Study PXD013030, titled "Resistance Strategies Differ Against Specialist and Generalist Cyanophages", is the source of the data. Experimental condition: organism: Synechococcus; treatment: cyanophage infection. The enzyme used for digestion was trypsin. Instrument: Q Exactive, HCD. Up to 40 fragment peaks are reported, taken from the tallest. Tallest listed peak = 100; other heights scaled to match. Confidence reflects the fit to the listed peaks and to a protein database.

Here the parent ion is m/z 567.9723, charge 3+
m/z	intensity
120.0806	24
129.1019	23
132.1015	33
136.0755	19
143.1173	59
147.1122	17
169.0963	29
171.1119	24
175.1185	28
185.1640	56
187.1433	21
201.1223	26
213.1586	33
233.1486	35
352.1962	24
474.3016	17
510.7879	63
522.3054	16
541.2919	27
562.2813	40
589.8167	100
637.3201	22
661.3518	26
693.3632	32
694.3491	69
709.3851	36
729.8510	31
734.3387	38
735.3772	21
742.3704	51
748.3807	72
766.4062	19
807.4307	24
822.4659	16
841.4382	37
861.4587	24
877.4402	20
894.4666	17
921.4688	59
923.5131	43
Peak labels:
- b2-H2O++, 120.0806
- y1-H2O, 129.1019
- y1, 147.1122
- y2-NH3, 201.1223
- y6, 562.2813
- y7, 661.3518
- b7, 742.3704
- y8, 748.3807
- b8, 841.4382
- y9, 861.4587
Possible identities:
* AK(+57.02)ADGLEVLSVADASAK, 15%
* (+57.02)-AKADGLEVLSVADASAK, 10%
* AKADGLE(+57.02)VLSVADASAK, 5%
* something unlisted, 70%
Positional isomers that this scan does not fully resolve.
Observed mass: 1700.895 Da